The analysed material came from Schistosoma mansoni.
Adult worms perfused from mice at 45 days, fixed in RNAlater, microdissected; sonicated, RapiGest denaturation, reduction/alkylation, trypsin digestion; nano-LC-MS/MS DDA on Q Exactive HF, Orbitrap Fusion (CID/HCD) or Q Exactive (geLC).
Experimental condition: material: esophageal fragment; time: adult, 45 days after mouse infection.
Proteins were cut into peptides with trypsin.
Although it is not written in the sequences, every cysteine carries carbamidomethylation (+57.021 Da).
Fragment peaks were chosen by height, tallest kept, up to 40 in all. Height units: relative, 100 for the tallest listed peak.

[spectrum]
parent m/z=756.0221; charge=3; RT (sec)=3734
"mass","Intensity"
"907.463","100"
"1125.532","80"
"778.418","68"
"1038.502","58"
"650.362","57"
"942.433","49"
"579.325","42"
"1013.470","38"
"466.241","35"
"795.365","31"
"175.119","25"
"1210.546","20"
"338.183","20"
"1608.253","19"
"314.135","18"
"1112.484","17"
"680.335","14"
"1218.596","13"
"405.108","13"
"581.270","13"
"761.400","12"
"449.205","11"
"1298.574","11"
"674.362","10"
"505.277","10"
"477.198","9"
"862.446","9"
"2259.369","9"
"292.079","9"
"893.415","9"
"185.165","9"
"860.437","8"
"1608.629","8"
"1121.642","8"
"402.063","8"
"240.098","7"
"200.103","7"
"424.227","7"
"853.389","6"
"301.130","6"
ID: LSNHEVDFAQSMEQALQYR, near certain, 99%
PTMs: none
Precursor error: -1.7 ppm
Matched intensity: 74%
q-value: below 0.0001
Protein match: C2 domain-containing protein (A0A5K4F3F5)
Position in protein: 419-437
Observed mass: 2265.044 Da
Explained peaks: 175.119 (y1); 200.103 (AQ internal); 338.183 (y2); 466.241 (y3); 579.325 (y4); 581.270 (b5); 650.362 (y5); 680.335 (b6); 761.400 (y6-NH3); 778.418 (y6); 795.365 (b7); 907.463 (y7); 942.433 (b8); 1013.470 (b9); 1038.502 (y8); 1125.532 (y9); 1210.546 (b11-H2O)